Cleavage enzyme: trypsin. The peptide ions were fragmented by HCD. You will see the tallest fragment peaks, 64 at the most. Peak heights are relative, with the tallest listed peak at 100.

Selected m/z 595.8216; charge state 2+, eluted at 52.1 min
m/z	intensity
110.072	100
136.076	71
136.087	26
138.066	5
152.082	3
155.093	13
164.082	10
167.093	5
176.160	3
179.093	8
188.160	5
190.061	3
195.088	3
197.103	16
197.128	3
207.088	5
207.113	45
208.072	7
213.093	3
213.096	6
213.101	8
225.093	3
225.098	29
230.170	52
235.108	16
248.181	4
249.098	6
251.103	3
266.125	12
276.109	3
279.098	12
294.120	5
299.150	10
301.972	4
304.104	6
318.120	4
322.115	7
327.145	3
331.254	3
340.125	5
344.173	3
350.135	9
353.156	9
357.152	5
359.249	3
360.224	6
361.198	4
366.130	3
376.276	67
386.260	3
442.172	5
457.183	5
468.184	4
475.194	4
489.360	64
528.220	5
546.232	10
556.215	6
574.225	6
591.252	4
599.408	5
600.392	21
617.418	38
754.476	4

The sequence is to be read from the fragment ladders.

Precursor: m/z 595.8216; charge: 2+; neutral mass: 1189.629 Da.

In the y series, reading runs from the C-terminus and begins at water plus a proton (19.018):
y1 376.276: +357.258 = K(+229.16)
y2 489.360: +113.084 = L/I
y3 617.418: +128.058 = Q
y4 754.476: +137.058 = H
Remainder from the last y ion to MH+: 436.16 = residues not identified by this step

Reading the b ions from the N-terminus, with a proton (1.007) as the start:
b2 235.108: +234.101 = perhaps A + Y, or F + S, or H + P (order unknown)
b3 350.135: +115.027 = D
b5 574.225: +224.090 = perhaps H + S (order unknown)
Gap from the last b ion to MH+ - H2O: 598.40 = residues not identified by this step

Given the precursor mass, the b ion at 350.135 and the y ion at 754.476 break bonds that are 87.03 apart: S

Combined: [234.101]DSHQLK(tmt). These steps give only the mass of each gap. L is written for L/I.

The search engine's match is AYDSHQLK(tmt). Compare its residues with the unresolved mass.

234.101 = AY (calculated 234.100)
Whole peptide: calculated 1189.629 Da, measured 1189.629.

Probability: 99%
Identified fragments: {"110.072": "imm H", "136.076": "imm Y", "197.103": "int. SH-CO", "207.088": "int. SH-H2O", "207.113": "a2", "225.098": "int. SH", "230.170": "cleaved tag", "235.108": "b2", "251.103": "int. YD-CO", "266.125": "int. HQ", "279.098": "int. YD", "322.115": "int. DSH-H2O", "340.125": "int. DSH", "350.135": "b3", "353.156": "int. SHQ", "359.249": "y1-NH3", "366.130": "int. YDS", "376.276": "y1", "468.184": "int. DSHQ", "489.360": "y2", "546.232": "a5", "556.215": "b5-H2O", "574.225": "b5", "599.408": "y3-H2O", "600.392": "y3-NH3", "617.418": "y3", "754.476": "y4"}